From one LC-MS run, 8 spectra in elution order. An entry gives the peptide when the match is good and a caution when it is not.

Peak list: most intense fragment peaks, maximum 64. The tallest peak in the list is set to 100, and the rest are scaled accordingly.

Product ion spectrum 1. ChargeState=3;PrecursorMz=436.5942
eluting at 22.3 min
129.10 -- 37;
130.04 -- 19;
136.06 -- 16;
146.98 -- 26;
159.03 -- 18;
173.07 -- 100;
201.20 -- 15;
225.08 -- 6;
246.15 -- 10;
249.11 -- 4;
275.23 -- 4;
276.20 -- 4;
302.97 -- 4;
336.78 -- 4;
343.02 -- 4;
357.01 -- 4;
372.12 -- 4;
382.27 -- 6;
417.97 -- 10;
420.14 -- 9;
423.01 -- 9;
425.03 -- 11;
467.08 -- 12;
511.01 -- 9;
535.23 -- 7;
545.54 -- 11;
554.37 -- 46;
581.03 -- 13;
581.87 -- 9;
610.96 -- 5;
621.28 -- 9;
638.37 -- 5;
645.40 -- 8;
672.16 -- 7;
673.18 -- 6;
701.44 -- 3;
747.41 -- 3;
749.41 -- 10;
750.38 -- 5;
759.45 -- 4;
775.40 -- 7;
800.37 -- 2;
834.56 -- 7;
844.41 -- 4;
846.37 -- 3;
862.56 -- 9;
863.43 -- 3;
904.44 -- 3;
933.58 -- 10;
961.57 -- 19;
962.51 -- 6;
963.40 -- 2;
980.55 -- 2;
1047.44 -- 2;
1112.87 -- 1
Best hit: LSSGPPAQPKVVK
Confidence: high, 90%
Alternative assignments: none found
PTMs: none
Calculated monoisotopic mass: 1306.7609 Da
Explained intensity: 46%
Order not fixed by the main ion series: L1-S2, G4-P9, K10-V11
Annotation:
- y1-H2O, 129.10
- y1, 146.98
- a2, 173.07
- b2, 201.20
- y2, 246.15
- b9++, 417.97
- y10++, 511.01
- y11-H2O++, 545.54
- y11++, 554.37

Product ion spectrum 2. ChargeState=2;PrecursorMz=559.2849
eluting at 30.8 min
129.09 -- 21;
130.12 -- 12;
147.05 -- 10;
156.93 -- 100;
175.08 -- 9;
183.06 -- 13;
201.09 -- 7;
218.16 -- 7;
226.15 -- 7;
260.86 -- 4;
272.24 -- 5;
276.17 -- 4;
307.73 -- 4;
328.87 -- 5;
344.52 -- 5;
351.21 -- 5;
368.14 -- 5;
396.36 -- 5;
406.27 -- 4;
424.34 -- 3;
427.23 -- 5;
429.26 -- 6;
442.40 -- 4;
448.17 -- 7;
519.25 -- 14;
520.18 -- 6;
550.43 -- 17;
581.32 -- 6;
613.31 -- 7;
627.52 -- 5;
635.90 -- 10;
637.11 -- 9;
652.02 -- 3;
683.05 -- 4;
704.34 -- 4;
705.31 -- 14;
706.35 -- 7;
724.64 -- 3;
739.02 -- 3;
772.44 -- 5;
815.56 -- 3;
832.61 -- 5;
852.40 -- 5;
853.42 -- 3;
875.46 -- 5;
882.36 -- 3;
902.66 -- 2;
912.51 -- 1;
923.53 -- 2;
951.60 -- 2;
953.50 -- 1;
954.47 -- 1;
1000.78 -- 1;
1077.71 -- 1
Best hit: QNGLWATEAK
Confidence: very high, 99%
Alternative assignments: none found
PTMs: none
Calculated monoisotopic mass: 1116.5564 Da
Explained intensity: 33%
Order not fixed by the main ion series: Q1-N2, G3-L4, T7-E8
Annotation:
- y1-H2O, 129.09
- y1, 147.05
- y2-NH3, 201.09
- y2, 218.16
- b2-NH3, 226.15
- a3, 272.24
- y4, 448.17
- y5, 519.25
- y5 isotope, 520.18
- p-H2O++, 550.43
- b5-H2O, 581.32
- y6, 705.31
- y6 isotope, 706.35
- y8, 875.46
- b8-H2O, 882.36
- b9-H2O, 953.50

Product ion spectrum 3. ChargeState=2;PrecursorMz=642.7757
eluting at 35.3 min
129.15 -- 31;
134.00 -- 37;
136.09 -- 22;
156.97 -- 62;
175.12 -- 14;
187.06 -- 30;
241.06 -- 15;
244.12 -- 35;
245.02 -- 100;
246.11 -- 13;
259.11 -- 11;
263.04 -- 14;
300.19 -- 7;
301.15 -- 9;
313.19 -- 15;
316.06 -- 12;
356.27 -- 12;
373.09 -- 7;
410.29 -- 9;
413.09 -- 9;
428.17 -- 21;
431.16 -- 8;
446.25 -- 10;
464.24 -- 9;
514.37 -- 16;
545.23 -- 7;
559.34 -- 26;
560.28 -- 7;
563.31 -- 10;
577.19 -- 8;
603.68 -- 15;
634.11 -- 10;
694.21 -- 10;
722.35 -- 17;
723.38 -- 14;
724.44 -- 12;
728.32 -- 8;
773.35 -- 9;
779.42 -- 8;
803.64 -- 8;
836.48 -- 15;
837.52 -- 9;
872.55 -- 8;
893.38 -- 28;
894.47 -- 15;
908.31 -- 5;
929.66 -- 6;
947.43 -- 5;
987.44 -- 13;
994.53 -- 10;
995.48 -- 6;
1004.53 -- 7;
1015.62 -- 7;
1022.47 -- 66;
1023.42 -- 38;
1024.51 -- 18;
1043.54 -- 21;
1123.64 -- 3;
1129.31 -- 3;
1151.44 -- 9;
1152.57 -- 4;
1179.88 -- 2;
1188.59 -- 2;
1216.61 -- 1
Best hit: KLADMYGGGEED
Confidence: very high, 99%
Alternative assignments: none found
PTMs: none
Calculated monoisotopic mass: 1283.5340 Da
Explained intensity: 50%
Order not fixed by the main ion series: K1-A3
Annotation:
- y1, 134.00
- immonium Y, 136.09
- y2-H2O or y5-NH3++, 245.02
- y2, 263.04
- b3, 313.19
- b4-H2O, 410.29
- b4, 428.17
- y4-H2O, 431.16
- y6-H2O, 545.23
- b5, 559.34
- b5 isotope, 560.28
- y6, 563.31
- b6, 722.35
- b7, 779.42
- b8, 836.48
- b8 isotope, 837.52
- b9, 893.38
- b9 isotope, 894.47
- b10-H2O, 1004.53
- b10, 1022.47
- b10 isotope, 1023.42
- a11, 1123.64
- b11, 1151.44
- b11 isotope, 1152.57

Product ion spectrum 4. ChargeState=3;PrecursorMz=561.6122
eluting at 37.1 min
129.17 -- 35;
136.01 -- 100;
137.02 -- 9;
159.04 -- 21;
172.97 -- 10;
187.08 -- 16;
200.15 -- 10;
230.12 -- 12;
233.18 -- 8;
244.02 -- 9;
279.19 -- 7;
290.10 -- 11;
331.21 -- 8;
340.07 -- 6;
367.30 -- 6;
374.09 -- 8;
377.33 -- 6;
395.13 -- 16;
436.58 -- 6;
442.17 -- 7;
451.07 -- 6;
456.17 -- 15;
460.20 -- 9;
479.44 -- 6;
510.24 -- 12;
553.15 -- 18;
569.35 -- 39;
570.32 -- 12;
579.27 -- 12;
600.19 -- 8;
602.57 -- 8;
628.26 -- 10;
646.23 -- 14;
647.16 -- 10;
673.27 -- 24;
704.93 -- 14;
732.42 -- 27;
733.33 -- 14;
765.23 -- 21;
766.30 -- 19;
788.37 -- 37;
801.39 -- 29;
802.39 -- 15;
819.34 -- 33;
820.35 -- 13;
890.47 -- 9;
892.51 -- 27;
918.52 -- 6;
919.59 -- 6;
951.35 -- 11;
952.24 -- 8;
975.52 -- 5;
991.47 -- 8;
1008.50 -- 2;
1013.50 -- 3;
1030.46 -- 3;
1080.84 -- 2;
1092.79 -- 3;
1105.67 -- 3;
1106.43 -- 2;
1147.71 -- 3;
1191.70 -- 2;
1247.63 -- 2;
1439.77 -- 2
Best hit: RLGELYSVGESDKET
Confidence: very high, 99%
Alternative assignments: none found
PTMs: none
Calculated monoisotopic mass: 1681.8159 Da
Explained intensity: 54%
Order not fixed by the main ion series: R1-E4, K13-T15
Annotation:
- a1, 129.17
- immonium Y, 136.01
- y5++, 290.10
- y7-H2O++, 374.09
- y3, 377.33
- b4, 456.17
- b8++, 460.20
- b9-H2O++, 479.44
- b10++, 553.15
- b5, 569.35
- b5 isotope, 570.32
- y5, 579.27
- b6, 732.42
- b6 isotope, 733.33
- y7, 765.23
- b7-H2O, 801.39
- b7-H2O isotope, 802.39
- b7, 819.34
- b7 isotope, 820.35
- b8, 918.52
- y9, 951.35
- y9 isotope, 952.24
- b9, 975.52
- b11, 1191.70

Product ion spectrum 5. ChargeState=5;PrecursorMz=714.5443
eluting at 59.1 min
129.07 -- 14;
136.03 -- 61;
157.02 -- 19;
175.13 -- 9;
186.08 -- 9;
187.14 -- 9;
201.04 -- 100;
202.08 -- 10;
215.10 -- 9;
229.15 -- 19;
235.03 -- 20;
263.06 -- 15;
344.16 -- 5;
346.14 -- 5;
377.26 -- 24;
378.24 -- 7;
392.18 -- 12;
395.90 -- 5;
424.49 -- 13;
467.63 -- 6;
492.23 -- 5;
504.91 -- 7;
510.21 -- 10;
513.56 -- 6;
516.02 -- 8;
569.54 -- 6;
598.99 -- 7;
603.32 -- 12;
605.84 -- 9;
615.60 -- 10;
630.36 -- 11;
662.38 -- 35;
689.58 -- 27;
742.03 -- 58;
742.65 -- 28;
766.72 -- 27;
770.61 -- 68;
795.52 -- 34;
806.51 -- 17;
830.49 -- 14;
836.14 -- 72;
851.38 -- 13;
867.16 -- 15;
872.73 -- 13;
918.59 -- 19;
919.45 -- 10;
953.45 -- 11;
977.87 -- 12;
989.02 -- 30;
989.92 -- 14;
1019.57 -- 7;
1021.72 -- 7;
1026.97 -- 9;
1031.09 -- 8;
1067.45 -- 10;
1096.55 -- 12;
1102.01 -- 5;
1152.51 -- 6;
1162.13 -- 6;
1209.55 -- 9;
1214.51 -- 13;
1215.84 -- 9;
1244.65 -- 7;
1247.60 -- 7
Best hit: DLYVNPNHQATLGQERLPDQEMGDGKGLDMAR
Confidence: very high, 99%
Alternative assignments: none found
PTMs: none
Calculated monoisotopic mass: 3567.6835 Da
Explained intensity: 39%
Order not fixed by the main ion series: D1-L2, V4-H8, T11-L12, G13-R16, L17-M22, G23-D24, G27-L28, M30-A31
Annotation:
- immonium Y, 136.03
- y1, 175.13
- a2, 201.04
- b2, 229.15
- y3, 377.26
- y3 isotope, 378.24
- b3, 392.18
- y7++, 395.90
- y8++, 424.49
- y4, 492.23
- y10++, 510.21
- y6, 662.38
- y22+++, 806.51
- y8-NH3 or y23+++, 830.49
- y16++, 867.16
- b8, 953.45
- y27+++ or b27+++, 989.02
- y10, 1019.57
- y28+++ or b28+++, 1026.97
- y20++, 1102.01
- b10, 1152.51
- y22++, 1209.55
- y23++, 1244.65

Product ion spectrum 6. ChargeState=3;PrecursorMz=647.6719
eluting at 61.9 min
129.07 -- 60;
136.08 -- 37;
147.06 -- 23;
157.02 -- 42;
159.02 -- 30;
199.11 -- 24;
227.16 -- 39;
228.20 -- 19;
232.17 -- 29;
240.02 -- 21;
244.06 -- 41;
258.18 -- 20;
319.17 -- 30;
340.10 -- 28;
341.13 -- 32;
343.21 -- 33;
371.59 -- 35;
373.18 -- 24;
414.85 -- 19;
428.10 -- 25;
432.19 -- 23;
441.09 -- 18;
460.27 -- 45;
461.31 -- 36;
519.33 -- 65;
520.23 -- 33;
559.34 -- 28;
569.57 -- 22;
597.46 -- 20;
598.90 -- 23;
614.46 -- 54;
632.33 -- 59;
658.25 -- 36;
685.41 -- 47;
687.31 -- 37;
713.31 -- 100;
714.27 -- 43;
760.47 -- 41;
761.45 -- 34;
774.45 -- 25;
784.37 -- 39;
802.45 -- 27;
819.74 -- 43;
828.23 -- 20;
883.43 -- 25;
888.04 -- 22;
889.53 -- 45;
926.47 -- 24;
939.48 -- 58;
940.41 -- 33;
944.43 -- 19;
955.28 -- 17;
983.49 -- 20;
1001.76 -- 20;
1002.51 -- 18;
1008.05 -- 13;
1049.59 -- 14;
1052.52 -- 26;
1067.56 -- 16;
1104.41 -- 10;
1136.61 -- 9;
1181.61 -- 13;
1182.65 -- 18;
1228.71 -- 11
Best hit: EARENIPELEQLSIGSR
Confidence: very high, 99%
Alternative assignments: none found
PTMs: none
Calculated monoisotopic mass: 1939.9963 Da
Explained intensity: 30%
Order not fixed by the main ion series: E1-I6, P7-E8, G15-R17
Annotation:
- y3, 319.17
- b3-NH3, 340.10
- y4, 432.19
- y5, 519.33
- y6, 632.33
- b6, 713.31
- b6 isotope, 714.27
- y7, 760.47
- y8, 889.53
- b8, 939.48
- b8 isotope, 940.41
- y9, 1002.51
- b9, 1052.52
- b10, 1181.61
- y11, 1228.71

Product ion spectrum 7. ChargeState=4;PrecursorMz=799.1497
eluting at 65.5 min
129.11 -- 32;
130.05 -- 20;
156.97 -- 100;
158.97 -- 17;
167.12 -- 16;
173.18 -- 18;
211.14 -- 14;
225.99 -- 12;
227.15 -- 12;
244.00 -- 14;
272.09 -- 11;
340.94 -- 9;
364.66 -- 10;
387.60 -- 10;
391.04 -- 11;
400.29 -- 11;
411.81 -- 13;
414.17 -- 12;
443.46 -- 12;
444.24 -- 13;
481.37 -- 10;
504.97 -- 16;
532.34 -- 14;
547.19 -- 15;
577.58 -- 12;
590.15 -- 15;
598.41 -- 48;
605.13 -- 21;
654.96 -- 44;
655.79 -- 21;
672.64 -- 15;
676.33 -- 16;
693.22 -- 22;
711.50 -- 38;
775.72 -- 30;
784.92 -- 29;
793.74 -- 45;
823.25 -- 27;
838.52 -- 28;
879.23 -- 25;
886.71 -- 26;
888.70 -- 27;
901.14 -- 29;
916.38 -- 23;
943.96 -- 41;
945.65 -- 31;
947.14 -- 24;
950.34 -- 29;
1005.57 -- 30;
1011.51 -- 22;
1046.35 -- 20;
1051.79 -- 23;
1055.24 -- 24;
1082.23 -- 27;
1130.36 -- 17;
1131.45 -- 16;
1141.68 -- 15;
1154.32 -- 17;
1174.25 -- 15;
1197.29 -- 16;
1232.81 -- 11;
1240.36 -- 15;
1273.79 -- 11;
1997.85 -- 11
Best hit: RGEIEELQHCLLQSGPPPADHPEAAETLR
Confidence: moderate, 80%
Alternative assignments: something unlisted (very low, 20%)
Annotation:
- a1, 129.11
- y1-H2O, 156.97
- b7++, 414.17
- b9++, 547.19
- b10++, 598.41
- b11++, 654.96
- b12++, 711.50
- b13++, 775.72
- y16++, 823.25
- b15-H2O++, 838.52
- y18++, 943.96
- y9-H2O, 1005.57
- y20++, 1051.79

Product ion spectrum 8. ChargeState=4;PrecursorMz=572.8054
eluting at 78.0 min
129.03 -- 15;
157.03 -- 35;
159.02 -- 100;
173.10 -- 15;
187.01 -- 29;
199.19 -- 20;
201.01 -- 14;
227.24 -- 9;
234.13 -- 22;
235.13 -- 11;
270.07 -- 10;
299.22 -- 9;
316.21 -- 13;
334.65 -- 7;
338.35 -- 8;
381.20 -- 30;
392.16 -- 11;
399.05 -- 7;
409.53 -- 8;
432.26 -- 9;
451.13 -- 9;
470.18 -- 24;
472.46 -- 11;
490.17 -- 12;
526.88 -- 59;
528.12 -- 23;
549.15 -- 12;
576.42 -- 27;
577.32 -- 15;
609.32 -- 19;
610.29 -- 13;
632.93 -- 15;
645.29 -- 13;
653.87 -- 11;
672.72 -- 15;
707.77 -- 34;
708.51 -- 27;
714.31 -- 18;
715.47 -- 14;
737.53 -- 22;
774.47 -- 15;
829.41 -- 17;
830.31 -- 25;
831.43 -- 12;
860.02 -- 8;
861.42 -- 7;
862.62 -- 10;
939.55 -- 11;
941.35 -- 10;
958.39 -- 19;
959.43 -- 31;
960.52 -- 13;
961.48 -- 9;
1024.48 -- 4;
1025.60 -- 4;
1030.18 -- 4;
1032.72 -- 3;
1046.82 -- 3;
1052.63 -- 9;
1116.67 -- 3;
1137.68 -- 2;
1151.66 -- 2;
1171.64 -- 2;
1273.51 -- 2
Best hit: TRSHADDVGLVLSSLQASIYR
Confidence: very high, 99%
Alternative assignments: none found
PTMs: none
Calculated monoisotopic mass: 2287.1921 Da
Explained intensity: 28%
Order not fixed by the main ion series: T1-S3, H4-D6, V8-G9, S13-L15, A17-S18, Y20-R21
Annotation:
- y1-H2O, 157.03
- b3++, 173.10
- b6++, 334.65
- y2, 338.35
- b7++, 392.16
- y3, 451.13
- b9++, 470.18
- b10++, 526.88
- b11++, 576.42
- y5, 609.32
- b12++, 632.93
- y6, 737.53
- b9, 939.55
- y9, 1024.48
- b10, 1052.63
- y10, 1137.68
- b11, 1151.66

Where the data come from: The specimen is from Mus musculus. The sample: strain: Swiss; material: brain synaptic membrane fraction; time: postnatal day 15. Digested with trypsin. Data were collected with HCD fragmentation on Orbitrap Fusion. The fragment scans are low resolution (about ±0.5 m/z).